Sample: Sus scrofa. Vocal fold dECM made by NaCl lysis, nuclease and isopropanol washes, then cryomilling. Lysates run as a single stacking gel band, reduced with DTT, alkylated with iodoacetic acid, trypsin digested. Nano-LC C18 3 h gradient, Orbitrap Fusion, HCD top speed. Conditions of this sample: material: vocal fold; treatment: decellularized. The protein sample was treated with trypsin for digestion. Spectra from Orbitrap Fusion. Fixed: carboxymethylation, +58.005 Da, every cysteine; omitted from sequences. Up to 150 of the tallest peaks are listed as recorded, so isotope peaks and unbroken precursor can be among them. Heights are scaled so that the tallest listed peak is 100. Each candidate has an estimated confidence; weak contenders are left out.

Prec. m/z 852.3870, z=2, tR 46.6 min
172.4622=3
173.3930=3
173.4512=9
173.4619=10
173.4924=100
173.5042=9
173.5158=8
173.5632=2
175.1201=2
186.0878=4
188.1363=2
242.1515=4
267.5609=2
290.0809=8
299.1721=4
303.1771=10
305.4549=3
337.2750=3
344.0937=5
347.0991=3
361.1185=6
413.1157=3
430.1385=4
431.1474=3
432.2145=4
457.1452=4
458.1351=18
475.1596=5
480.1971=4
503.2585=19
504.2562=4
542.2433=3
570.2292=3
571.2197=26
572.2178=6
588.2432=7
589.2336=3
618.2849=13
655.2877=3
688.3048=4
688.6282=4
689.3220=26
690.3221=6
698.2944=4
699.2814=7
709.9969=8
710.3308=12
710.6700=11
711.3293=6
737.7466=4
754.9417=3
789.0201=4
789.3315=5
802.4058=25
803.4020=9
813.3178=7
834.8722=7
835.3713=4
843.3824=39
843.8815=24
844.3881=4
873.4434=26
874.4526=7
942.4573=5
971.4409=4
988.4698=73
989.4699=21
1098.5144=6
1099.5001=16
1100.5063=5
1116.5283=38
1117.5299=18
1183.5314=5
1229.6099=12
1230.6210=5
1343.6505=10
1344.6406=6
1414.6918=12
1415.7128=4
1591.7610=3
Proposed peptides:
1. QCANLQN(+0.98)AIADAEQR, 0.99
Mass error: +0.8 ppm
Observed mass: 1702.759 Da
Residues the ladder does not order: Q1-C2
Peak assignments: y1 175.1201; internal AN 186.0878; internal LQ 242.1515; b2 290.0809; internal ANL 299.1721; y2 303.1771; b3-NH3 344.0937; internal CAN 347.0991; b3 361.1185; y3 432.2145; b4-H2O 457.1452; b4-NH3 458.1351; b4 475.1596; y4 503.2585; b5-H2O 570.2292; b5-NH3 571.2197; b5-NH3 isotope 572.2178; b5 588.2432; y5 618.2849; y6 689.3220; y6 isotope 690.3221; b6-H2O 698.2944; b6-NH3 699.2814; y7 802.4058; y7 isotope 803.4020; b7-H2O 813.3178; p-H2O++ 843.3824; p-H2O++ isotope 843.8815; p-H2O++ 2nd isotope 844.3881; y8 873.4434; y8 isotope 874.4526; y9-NH3 971.4409; y9 988.4698; y9 isotope 989.4699; y10-H2O 1098.5144; y10-NH3 1099.5001; y10-NH3 isotope 1100.5063; y10 1116.5283; y10 isotope 1117.5299; y11 1229.6099; y11 isotope 1230.6210; y12 1343.6505; y13 1414.6918